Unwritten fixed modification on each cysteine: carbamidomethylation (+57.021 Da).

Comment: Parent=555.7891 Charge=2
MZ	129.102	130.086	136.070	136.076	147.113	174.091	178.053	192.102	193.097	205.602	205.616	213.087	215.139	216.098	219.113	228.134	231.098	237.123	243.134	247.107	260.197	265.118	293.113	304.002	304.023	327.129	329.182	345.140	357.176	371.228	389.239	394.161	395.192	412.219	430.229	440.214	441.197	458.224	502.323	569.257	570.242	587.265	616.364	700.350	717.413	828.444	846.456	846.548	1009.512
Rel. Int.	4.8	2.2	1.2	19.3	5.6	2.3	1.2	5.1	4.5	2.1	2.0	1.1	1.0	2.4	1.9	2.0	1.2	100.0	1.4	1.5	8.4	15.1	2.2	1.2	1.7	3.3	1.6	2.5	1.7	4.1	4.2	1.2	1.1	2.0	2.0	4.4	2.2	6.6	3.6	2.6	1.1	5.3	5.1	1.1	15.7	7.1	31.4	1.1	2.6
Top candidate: TYETNLEIK (confidence 99%)
Formula: C49H79N11O18; Calculated monoisotopic mass: 1109.5605 Da; Precursor error: +2.9 ppm; Matched intensity: 85%; Bonds covered: 8 of 8; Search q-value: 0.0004; Protein: NACHT, LRR and PYD domains-containing protein 7 (NLRP7, Q8WX94); Precursor neutral mass: 1109.564 Da
Assignments: 147.113 y1, 260.197 y2, 389.239 y3, 502.323 y4, 616.364 y5, 717.413 y6, 846.456 y7, 1009.512 y8, 265.118 b2, 394.161 b3, 129.102 y1-18, 130.086 y1-17, 371.228 y3-18, 828.444 y7-18, 247.107 b2-18, 237.123 a2, 213.087 int(ET-18), 215.139 int(LE-28), 216.098 int(TN), 228.134 int(NL), 231.098 int(ET), 243.134 int(LE), 293.113 int(YE), 327.129 int(ETN-18), 329.182 int(TNL), 345.140 int(ETN), 357.176 int(NLE), 458.224 int(ETNL), 136.076 Imm-Y

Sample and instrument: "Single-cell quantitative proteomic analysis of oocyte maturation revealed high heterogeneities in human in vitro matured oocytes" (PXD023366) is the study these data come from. Material from Homo sapiens was analysed. Sample conditions: material: oocyte (single cell); time: germinal vesicle stage; treatment: none (immature). Digestion: trypsin. For these measurements the instrument was Q Exactive HF and fragmentation was done by HCD.